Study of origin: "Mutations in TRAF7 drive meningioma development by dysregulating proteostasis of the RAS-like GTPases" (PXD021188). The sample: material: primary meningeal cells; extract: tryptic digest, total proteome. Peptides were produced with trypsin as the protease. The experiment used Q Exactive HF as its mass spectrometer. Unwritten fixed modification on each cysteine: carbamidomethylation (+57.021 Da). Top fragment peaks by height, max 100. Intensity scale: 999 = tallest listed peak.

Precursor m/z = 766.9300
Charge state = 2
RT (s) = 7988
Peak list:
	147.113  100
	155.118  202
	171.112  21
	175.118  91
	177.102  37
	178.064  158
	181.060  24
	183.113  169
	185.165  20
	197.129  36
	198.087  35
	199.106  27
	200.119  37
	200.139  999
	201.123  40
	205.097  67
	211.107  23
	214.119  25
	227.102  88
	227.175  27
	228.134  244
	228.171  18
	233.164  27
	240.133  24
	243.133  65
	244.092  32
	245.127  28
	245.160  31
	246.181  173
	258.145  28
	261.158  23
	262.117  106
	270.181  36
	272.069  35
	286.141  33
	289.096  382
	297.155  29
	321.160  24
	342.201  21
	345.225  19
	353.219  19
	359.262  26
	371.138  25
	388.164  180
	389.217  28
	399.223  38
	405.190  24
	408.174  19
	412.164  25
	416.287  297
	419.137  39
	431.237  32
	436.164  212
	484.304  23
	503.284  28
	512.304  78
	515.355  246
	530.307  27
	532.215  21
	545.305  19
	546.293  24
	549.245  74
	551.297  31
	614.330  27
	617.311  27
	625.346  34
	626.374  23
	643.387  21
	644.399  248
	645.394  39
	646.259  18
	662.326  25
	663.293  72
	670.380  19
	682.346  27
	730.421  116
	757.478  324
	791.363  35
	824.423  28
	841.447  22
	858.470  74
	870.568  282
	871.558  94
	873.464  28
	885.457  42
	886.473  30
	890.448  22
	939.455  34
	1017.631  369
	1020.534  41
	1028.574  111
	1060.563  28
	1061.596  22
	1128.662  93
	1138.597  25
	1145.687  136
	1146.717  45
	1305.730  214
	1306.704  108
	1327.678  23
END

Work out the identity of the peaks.
mz,ion
147.11,y(1)
171.11,int(GI)
200.14,a(2)
211.11,b(2)-NH3
227.18,int(LL)
228.13,b(2)
228.17,y(2)-H2O
233.16,int(FL-CO)
243.13,int(LE)
246.18,y(2)
261.16,int(FL)
270.18,int(VGI)
286.14,int(EVG)
289.10,int(CQ)
342.20,int(LEV)
359.26,y(3)
371.14,b(3)-NH3
388.16,b(3)
389.22,int(QFL)
399.22,int(LEVG)
416.29,y(4)
436.16,int(CQF)
503.28,int(FLLE)
515.36,y(5)
549.25,int(ICQF)
644.40,y(6)
646.26,b(5)-NH3
663.29,b(5)
757.48,y(7)
870.57,y(8)
1017.63,y(9)
1128.66,y(10)-NH3
1145.69,y(10)
1305.73,y(11)

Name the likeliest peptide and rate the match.
NICQFLLEVGIVK
Probability: 99%
Runners-up: n/a

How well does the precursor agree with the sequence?
Theoretical m/z 766.9289; mass error +1.4 ppm.